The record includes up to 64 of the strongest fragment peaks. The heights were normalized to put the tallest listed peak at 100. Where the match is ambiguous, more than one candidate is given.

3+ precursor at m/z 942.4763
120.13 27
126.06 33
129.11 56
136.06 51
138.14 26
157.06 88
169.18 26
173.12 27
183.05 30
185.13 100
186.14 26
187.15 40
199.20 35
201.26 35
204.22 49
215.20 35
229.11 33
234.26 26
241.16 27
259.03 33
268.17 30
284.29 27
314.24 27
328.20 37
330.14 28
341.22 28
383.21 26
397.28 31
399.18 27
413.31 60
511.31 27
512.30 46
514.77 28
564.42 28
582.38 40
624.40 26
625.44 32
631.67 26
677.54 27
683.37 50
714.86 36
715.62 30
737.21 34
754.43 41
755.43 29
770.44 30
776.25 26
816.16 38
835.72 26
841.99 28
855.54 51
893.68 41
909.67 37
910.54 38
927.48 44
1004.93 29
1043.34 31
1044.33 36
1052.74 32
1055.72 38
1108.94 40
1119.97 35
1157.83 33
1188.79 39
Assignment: ALLDVLQRPLS(ph)PGNSESLTATANYSK (prob. 95%)
Theoretical neutral mass: 2824.4008 Da
Taxon: Homo sapiens
Ions assigned:
120.13 27 ?
126.06 33 ?
129.11 56 ?
136.06 51 imm. Y
138.14 26 ?
157.06 88 ?
169.18 26 ?
173.12 27 ?
183.05 30 ?
185.13 100 b2
186.14 26 ?
187.15 40 ?
199.20 35 y3^2+
201.26 35 ?
204.22 49 ?
215.20 35 ?
229.11 33 ?
234.26 26 y2
241.16 27 ?
259.03 33 ?
268.17 30 ?
284.29 27 ?
314.24 27 ?
328.20 37 ?
330.14 28 ?
341.22 28 ?
383.21 26 ?
397.28 31 y3
399.18 27 ?
413.31 60 b4
511.31 27 y4
512.30 46 b5
514.77 28 ?
564.42 28 y5-18
582.38 40 y5
624.40 26 ?
625.44 32 b6
631.67 26 ?
677.54 27 ?
683.37 50 y6
714.86 36 ?
715.62 30 ?
737.21 34 ?
754.43 41 y7
755.43 29 ?
770.44 30 y15^2+
776.25 26 ?
816.16 38 ?
835.72 26 ?
841.99 28 ?
855.54 51 y8
893.68 41 ?
909.67 37 b8
910.54 38 ?
927.48 44 ?
1004.93 29 ?
1043.34 31 ?
1044.33 36 ?
1052.74 32 ?
1055.72 38 y10
1108.94 40 ?
1119.97 35 ?
1157.83 33 y21^2+
1188.79 39 b11-98

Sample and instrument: Sample source (organism): Homo sapiens. The sample: material: fresh frozen brain tissue; clinical group: normal brain. What were the spectra measured on? Orbitrap Fusion Lumos. The fragment scans are low resolution (about ±0.5 m/z).